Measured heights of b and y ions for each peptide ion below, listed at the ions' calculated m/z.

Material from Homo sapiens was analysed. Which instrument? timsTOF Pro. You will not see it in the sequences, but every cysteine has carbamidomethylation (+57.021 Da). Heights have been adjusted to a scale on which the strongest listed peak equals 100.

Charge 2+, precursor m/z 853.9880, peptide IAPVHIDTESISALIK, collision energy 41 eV
(631.393 100) <b6>|(1076.583 94) <y10>|(381.250 90) <b4>|(518.309 87) <b5>|(531.350 83) <y5>|(961.556 68) <y9>|(260.197 58) <y2>|(373.281 56) <y3>|
(731.466 46) <y7>|(282.181 38) <b3>|(1063.542 34) <b10>|(746.420 27) <b7>|(444.318 22) <y4>|(1334.695 22) <b13>|(1326.726 15) <y12>|(860.509 12) <y8>|
(847.467 11) <b8>|(976.510 11) <b9>|(1189.667 11) <y11>

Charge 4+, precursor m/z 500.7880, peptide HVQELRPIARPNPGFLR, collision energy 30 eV
(589.346 100) <y5>|(619.362 99) <y11^2>|(494.236 52) <b4>|(237.135 28) <b2>|(522.801 24) <b9^2>|(492.293 23) <y4>|(514.293 22) <y9^2>|(800.441 21) <y7>|
(487.283 18) <b8^2>|(783.437 17) <b14^2>|(382.214 16) <b6^2>|(703.389 16) <y6>|(478.775 15) <y8^2>|(856.971 15) <b15^2>|(607.320 13) <b5>|(400.724 12) <y7^2>|
(295.176 10) <y5^2>|(570.835 9) <y10^2>|(763.421 8) <b6>|(697.412 6) <y12^2>|(649.378 6) <b11^2>|(435.271 5) <y3>|(706.399 5) <b12^2>|(430.741 5) <b7^2>

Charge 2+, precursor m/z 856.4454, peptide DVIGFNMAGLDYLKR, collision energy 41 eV
(532.277 100) <b5>|(416.298 97) <y3>|(303.214 93) <y2>|(646.320 90) <b6>|(935.531 86) <y8>|(1066.571 83) <y9>|(385.208 70) <b4>|(579.361 70) <y4>|
(864.494 63) <y7>|(1180.614 63) <y10>|(848.397 62) <b8>|(694.388 58) <y5>|(328.187 54) <b3>|(1384.704 44) <y12>|(777.360 31) <b7>|(1497.788 30) <y13>|
(807.472 20) <y6>|(1327.683 14) <y11>